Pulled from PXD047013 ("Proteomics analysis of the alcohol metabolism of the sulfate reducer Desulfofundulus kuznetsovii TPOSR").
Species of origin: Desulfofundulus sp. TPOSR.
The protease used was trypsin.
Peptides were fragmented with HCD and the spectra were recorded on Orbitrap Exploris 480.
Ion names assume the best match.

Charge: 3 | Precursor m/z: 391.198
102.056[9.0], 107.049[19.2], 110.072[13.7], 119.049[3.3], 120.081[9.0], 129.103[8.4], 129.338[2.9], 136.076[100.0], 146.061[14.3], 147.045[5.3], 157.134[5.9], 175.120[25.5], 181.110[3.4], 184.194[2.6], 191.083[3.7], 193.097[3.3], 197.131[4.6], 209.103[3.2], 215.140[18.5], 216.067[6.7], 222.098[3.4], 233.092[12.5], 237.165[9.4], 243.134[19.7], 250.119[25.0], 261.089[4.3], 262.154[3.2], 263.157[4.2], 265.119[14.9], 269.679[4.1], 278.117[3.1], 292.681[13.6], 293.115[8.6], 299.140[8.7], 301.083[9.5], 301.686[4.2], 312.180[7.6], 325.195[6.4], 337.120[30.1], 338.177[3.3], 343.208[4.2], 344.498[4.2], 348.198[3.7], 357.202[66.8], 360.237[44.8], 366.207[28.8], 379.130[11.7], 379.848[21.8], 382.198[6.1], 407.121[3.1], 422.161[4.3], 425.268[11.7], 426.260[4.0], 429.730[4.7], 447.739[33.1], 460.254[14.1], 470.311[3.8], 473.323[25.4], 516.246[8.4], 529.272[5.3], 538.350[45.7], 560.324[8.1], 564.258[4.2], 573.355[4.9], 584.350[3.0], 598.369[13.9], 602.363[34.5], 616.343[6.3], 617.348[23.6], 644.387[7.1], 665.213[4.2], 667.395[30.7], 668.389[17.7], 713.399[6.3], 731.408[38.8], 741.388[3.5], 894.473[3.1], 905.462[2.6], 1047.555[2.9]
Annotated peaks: 175.12 [y1], 360.24 [y3], 473.32 [y4], 237.17 [y4^2+], 602.36 [y5], 301.69 [y5^2+], 731.41 [y6], 366.21 [y6^2+], 894.47 [y7], 447.74 [y7^2+], 529.27 [y8^2+], 278.12 [b2], 343.21 [y3-NH3], 584.35 [y5-H2O], 292.68 [y5-H2O^2+], 713.40 [y6-H2O], 357.20 [y6-H2O^2+], 261.09 [b2-NH3], 250.12 [a2], 215.14 [int EI-CO], 243.13 [int EI], 265.12 [int YE-CO], 293.12 [int YE], 422.16 [int YEE], 102.06 [immonium E], 136.08 [immonium Y]
Leading candidate: NYYEEIGKR
Match confidence: very high
Also possible: none
Monoisotopic mass: 1170.5669 Da
Share of listed intensity explained: 54%
Protein match: Repressor LexA (SAMN02745219_02861, A0A1M6KEX5)
Location: 3-11
Precursor neutral mass: 1170.572 Da
Residues whose order the peaks leave open: G7-K8